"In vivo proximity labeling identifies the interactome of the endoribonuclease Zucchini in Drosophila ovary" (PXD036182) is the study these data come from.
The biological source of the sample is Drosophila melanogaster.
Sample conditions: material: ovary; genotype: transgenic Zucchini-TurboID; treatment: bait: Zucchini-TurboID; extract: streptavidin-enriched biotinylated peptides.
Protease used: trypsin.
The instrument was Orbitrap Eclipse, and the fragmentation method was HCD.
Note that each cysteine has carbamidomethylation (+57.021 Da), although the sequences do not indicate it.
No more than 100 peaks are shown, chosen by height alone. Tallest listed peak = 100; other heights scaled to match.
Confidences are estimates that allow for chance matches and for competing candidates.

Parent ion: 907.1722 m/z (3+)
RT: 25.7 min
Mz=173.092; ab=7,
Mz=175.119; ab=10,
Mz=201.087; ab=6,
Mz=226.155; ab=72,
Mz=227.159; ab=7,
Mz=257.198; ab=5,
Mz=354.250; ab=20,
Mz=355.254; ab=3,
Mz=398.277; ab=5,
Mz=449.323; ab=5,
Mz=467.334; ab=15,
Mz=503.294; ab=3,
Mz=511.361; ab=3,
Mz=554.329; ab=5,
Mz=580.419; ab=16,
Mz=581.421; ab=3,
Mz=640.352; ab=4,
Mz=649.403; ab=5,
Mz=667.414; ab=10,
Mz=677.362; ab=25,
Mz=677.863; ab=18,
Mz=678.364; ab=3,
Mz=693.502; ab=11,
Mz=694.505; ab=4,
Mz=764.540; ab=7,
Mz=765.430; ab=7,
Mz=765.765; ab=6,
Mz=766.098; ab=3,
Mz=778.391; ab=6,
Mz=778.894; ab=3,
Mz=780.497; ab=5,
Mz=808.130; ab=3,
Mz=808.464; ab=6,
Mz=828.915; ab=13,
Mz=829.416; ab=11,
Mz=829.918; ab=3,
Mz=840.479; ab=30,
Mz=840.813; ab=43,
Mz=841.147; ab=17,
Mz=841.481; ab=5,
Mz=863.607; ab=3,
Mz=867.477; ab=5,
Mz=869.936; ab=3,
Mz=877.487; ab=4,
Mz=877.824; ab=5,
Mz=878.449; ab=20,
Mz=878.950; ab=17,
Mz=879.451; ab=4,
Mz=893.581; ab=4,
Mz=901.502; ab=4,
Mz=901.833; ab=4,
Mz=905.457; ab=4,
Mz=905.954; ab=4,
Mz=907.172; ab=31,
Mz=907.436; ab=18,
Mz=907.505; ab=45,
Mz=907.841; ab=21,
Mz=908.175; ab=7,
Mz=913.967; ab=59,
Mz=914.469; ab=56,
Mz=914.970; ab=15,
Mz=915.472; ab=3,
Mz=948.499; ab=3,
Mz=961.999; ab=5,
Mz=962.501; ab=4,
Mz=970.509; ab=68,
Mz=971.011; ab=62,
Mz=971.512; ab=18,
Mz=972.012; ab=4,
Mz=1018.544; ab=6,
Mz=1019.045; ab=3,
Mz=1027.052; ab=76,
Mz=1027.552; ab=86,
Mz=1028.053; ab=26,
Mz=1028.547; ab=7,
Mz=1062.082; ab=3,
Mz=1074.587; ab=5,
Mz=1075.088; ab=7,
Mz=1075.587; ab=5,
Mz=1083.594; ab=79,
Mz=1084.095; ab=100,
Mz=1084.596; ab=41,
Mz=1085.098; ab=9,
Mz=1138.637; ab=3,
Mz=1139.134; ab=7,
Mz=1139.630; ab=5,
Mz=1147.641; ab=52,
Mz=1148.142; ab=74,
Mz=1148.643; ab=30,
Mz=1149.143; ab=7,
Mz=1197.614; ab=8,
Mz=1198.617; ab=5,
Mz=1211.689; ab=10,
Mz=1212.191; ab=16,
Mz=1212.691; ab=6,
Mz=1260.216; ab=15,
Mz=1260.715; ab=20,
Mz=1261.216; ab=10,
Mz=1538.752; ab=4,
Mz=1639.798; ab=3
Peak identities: y1 +R = 175.119; y5 = 503.294; y6 +H = 640.352; y9 +GAV = 867.477; y12 +GLC = 1197.614; y13++ +R = 677.362; y15++ +SD = 778.391; y16++ +T = 828.915; y17++ +V = 878.449; y18++ +A = 913.967; y19++ +I = 970.509; y20++ +L = 1027.052; y21++ +L = 1083.594; y22++ +K = 1147.641; y23++ +K = 1211.689; y23+++ = 808.130; y24++ +P = 1260.216; y24+++ = 840.479; b2 +AE = 201.087; b5 +PKK = 554.329; b6 +L = 667.414; b7 +L = 780.497; b8 +I = 893.581; y15-NH3 = 1538.752; y16-NH3 = 1639.798; y17-NH3++ = 869.936; y18-NH3++ = 905.457; y19-NH3++ = 961.999; y20-NH3++ = 1018.544; y21-H2O++ = 1074.587; y21-NH3++ = 1075.088; y22-H2O++ = 1138.637; y22-NH3++ = 1139.134; b6-H2O = 649.403; a2 = 173.092; precursor-NH3+++ = 901.502; precursor+++ = 907.172; internal PK = 226.155; internal KK = 257.198; internal PKK = 354.250; internal PKKL = 467.334; internal PKKLL = 580.419; internal PKKLLI = 693.502; internal PK M+1 = 227.159; internal PKK M+1 = 355.254; internal PKKLL M+1 = 581.421; y13++ M+1 = 677.863; y13++ M+2 = 678.364; internal PKKLLI M+1 = 694.505; y15++ M+1 = 778.894; y23+++ M+1 = 808.464; y16++ M+1 = 829.416; y16++ M+2 = 829.918; y24+++ M+1 = 840.813; y24+++ M+2 = 841.147; y24+++ M+3 = 841.481; y17++ M+1 = 878.950; y17++ M+2 = 879.451; precursor-NH3+++ M+1 = 901.833; y18-NH3++ M+1 = 905.954; precursor+++ M+1 = 907.505; precursor+++ M+2 = 907.841; precursor+++ M+3 = 908.175; y18++ M+1 = 914.469; y18++ M+2 = 914.970; y18++ M+3 = 915.472; y19-NH3++ M+1 = 962.501; y19++ M+1 = 971.011; y19++ M+2 = 971.512; y19++ M+3 = 972.012; y20-NH3++ M+1 = 1019.045; y20++ M+1 = 1027.552; y20++ M+2 = 1028.053; y20++ M+3 = 1028.547; y21-NH3++ M+1 = 1075.587; y21++ M+1 = 1084.095; y21++ M+2 = 1084.596; y21++ M+3 = 1085.098; y22-NH3++ M+1 = 1139.630; y22++ M+1 = 1148.142; y22++ M+2 = 1148.643; y22++ M+3 = 1149.143; y12 M+1 = 1198.617; y23++ M+1 = 1212.191; y23++ M+2 = 1212.691; y24++ M+1 = 1260.715; y24++ M+2 = 1261.216
ID: AEPKKLLIAVTSDRGLCGAVHTGVAR [99%]
Molecular formula: C117H203N37O35S
Calculated monoisotopic mass: 2718.4963 Da
Error: -0.6 ppm
Share of listed intensity explained: 96%
Backbone bonds with an ion: 16 of 25
Protein's organism: Drosophila melanogaster
Neutral mass: 2718.495 Da